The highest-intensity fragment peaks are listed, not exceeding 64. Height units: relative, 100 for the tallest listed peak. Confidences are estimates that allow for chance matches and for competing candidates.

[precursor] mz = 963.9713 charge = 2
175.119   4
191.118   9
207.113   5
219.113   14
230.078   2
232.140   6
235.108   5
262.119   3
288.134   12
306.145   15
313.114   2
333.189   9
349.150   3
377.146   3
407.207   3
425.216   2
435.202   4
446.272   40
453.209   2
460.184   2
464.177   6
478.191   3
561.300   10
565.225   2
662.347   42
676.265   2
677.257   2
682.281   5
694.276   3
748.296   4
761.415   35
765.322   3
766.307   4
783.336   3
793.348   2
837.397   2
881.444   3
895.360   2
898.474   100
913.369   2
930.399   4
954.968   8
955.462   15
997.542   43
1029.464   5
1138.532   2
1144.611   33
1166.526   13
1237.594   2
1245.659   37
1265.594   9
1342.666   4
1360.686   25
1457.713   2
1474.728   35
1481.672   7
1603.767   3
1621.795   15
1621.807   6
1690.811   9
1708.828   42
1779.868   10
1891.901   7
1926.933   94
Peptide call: FASFNDTFVHVTDLTGR
Certainty: secure
Modifications: none | Monoisotopic mass: 1925.9272 Da | Mass error: +0.5 ppm | Share of listed intensity explained: 94% | Bonds covered: 16 of 16 | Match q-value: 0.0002 | Source protein: 40S ribosomal protein S14 (BJF96_g1594, A0A2J8EM92) | Protein positions: 34-50 | Taxon: Verticillium dahliae | Measured neutral mass: 1925.928 Da | Residues whose order the peaks leave open: none
Matched peaks: y1+ at 175.119; y2+ at 232.140; y3+ at 333.189; y4+ at 446.272; y5+ at 561.300; y6+ at 662.347; y7+ at 761.415; y8+ at 898.474; y9+ at 997.542; y10+ at 1144.611; y11+ at 1245.659; y12+ at 1360.686; y13+ at 1474.728; y14+ at 1621.795; y15+ at 1708.828; y16+ at 1779.868; b2+ at 219.113; b3+ at 306.145; b4+ at 453.209; b6+ at 682.281; b7+ at 783.336; b8+ at 930.399; b9+ at 1029.464; b10+ at 1166.526; b11+ at 1265.594; b13+ at 1481.672; y8-NH3+ at 881.444; y12-H2O+ at 1342.666; y13-NH3+ at 1457.713; y15-H2O+ at 1690.811; b3-H2O+ at 288.134; b4-H2O+ at 435.202; b7-H2O+ at 765.322; b7-NH3+ at 766.307; b8-NH3+ at 913.369; a2+ at 191.118; a4+ at 425.216; a10+ at 1138.532; a11+ at 1237.594; precursor-H2O++ at 954.968; precursor-NH3++ at 955.462; precursor+ at 1926.933; int(SF-CO) at 207.113; int(ND) at 230.078; int(SF) at 235.108; int(FN) at 262.119; int(SFN) at 349.150; int(FND) at 377.146; int(SFND) at 464.177; int(FNDT) at 478.191

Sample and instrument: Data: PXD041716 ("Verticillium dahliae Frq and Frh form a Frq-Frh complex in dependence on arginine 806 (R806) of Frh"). The sample was prepared from Verticillium dahliae JR2. Recorded for this sample: strain: JR2; material: mycelium; medium: simulated xylem medium; time: 2 days; extract: GFP pull-down eluate. The proteins underwent trypsin digestion. The measurements were made on Q Exactive HF. The software merged each recognised isotope cluster into one peak at charge 1.